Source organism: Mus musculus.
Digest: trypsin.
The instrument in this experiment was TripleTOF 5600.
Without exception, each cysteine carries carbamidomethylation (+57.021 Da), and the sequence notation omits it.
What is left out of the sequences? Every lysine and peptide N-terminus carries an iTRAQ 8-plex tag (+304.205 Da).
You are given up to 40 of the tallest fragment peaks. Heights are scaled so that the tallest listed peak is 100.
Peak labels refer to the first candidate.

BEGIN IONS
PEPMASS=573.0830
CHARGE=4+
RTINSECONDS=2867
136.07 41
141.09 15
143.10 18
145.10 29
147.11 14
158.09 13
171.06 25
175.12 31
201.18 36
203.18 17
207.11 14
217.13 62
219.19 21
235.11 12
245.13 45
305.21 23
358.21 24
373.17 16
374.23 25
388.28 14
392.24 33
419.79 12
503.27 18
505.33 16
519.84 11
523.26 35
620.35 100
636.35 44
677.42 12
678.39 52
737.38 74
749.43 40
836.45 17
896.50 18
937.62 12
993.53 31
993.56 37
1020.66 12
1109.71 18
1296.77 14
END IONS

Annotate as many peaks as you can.
y1 +R = 175.12; y4 +FSN = 523.26; y5 +I = 636.35; y6 +I = 749.43; y7 +F = 896.50; y8 +P = 993.56; b1 +S = 392.24; b2 +L = 505.33; b3 +D = 620.35; b6 +PFK = 1296.77; y1-NH3 = 158.09; internal-PFI = 358.21

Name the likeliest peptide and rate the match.
SLDPFKPFIIFSNR
Reliability: 0.99